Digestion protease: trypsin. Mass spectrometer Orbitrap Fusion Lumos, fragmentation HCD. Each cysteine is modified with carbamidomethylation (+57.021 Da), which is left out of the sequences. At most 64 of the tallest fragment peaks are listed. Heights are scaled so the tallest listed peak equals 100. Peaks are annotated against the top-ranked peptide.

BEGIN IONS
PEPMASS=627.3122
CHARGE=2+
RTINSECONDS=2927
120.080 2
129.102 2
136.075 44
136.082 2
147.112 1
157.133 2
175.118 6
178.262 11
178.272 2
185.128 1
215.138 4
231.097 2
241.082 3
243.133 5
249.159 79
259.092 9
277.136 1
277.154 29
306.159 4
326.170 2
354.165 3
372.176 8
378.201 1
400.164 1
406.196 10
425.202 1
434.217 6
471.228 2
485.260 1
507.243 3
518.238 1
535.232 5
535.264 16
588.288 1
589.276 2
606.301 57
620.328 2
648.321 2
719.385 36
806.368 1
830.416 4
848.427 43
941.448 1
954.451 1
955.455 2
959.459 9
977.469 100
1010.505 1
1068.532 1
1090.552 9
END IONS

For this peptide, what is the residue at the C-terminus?
R = arginine.

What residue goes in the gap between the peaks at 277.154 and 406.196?
A residue mass of 129.043, that of glutamate (E), matches the observed gap of 129.042.

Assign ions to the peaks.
[(136.075, "immonium Y"), (157.133, "int. IA-CO"), (175.118, "y1"), (185.128, "int. IA"), (215.138, "int. LE-CO"), (231.097, "int. EE-CO"), (241.082, "int. EE-H2O"), (243.133, "int. LE"), (249.159, "a2"), (259.092, "int. EE"), (277.154, "b2"), (306.159, "y2"), (354.165, "int. LEE-H2O"), (372.176, "int. LEE"), (378.201, "a3"), (406.196, "b3"), (434.217, "y3"), (485.260, "int. LEEI"), (518.238, "y4-NH3"), (535.264, "y4"), (588.288, "y5-H2O"), (589.276, "y5-NH3"), (606.301, "y5"), (620.328, "a5"), (648.321, "b5"), (719.385, "y6"), (830.416, "y7-H2O"), (848.427, "y7"), (959.459, "y8-H2O"), (977.469, "y8"), (1090.552, "y9")]

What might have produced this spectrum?
YLEEIATQMR
Conf.: very strong
Competing matches: none found

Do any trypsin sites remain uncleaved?
None.